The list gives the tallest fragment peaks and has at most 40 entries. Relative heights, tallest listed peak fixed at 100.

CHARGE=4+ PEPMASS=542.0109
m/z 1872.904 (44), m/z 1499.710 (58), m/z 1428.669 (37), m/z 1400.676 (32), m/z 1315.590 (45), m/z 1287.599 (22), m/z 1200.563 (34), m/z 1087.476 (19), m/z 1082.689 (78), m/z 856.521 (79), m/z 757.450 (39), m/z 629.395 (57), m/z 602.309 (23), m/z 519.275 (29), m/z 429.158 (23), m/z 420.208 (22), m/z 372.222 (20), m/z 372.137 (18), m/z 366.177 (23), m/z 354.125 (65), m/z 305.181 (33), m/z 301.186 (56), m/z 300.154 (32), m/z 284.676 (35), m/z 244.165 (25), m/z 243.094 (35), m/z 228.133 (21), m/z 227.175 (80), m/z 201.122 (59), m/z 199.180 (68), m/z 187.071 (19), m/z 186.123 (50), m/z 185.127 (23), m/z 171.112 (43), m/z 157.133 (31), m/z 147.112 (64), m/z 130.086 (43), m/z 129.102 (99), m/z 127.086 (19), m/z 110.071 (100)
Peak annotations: 110.071 immonium H | 129.102 y1-H2O+ | 130.086 y1-NH3+ | 147.112 y1+ | 201.122 a2+ | 305.181 y3+ | 366.177 b3+ | 420.208 y4+ | 519.275 y5+ | 602.309 y6-CH4SO+ | 1287.599 a11+ | 1315.590 b11+ | 1400.676 a12+ | 1428.669 b12+ | 1499.710 b13+ | 1872.904 y17-CH4SO+
Proposed peptide: DLHAC[Carbamidomethyl]QEHRPALAM[Oxidation]VDSAK (confidence 90%)
Mods: carbamidomethylation on C5 and oxidation on M14; Calculated mass: 2164.0154 Da; Bonds covered: 8 of 18; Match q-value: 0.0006

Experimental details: Digestion protease: trypsin. The peptides were measured on Q Exactive. Fragments with a clear isotope pattern were recalculated as singly charged ions.